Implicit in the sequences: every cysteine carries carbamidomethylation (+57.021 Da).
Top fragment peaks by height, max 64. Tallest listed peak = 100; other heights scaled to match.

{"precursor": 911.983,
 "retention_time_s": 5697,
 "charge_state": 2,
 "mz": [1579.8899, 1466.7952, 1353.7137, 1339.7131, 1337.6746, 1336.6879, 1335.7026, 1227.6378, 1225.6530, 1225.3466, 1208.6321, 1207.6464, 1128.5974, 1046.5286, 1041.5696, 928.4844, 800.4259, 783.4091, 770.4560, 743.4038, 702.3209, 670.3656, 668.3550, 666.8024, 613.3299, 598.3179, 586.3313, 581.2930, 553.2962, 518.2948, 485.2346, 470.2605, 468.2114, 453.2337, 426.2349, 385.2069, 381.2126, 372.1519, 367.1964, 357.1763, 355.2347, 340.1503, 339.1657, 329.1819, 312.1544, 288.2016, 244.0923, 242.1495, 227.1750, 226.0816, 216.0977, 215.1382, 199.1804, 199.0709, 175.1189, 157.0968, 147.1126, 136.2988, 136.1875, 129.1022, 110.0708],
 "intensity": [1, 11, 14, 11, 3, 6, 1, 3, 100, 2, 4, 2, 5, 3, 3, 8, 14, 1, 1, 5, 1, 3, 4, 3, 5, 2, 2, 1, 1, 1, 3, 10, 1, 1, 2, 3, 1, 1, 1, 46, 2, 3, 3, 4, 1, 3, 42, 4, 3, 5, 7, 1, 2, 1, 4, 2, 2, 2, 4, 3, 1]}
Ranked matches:
1. NEILQPSLQGPQTELR (prob. 99%)
Modified residues: none | Formula: C78H131N23O27 | Calculated mass: 1821.9585 Da | Intensity explained: 84% | Bond coverage: 12 of 15 | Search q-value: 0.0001 | Taxon: Mus musculus | Precursor neutral mass: 1821.951 Da
Fragment assignments: 175.1189: y(1); 288.2016: y(2); 518.2948: y(4); 743.4038: y(6); 800.4259: y(7); 928.4844: y(8); 1041.5696: y(9); 1128.5974: y(10); 1225.6530: y(11); 613.3299: y(11)++; 1353.7137: y(12); 1466.7952: y(13); 1579.8899: y(14); 244.0923: b(2); 357.1763: b(3); 470.2605: b(4); 598.3179: b(5); 1207.6464: y(11)-H2O; 1208.6321: y(11)-NH3; 1335.7026: y(12)-H2O; 1336.6879: y(12)-NH3; 668.3550: y(12)-H2O++; 226.0816: b(2)-H2O; 339.1657: b(3)-H2O; 340.1503: b(3)-NH3; 453.2337: b(4)-NH3; 581.2930: b(5)-NH3; 216.0977: a(2); 329.1819: a(3); 199.1804: int(IL-CO); 227.1750: int(IL); 242.1495: int(LQ); 355.2347: int(ILQ); 426.2349: int(LQPS)

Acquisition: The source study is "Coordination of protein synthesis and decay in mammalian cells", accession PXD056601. Derived from Mus musculus. The protease used was trypsin. Setup: Orbitrap Exploris 480, HCD.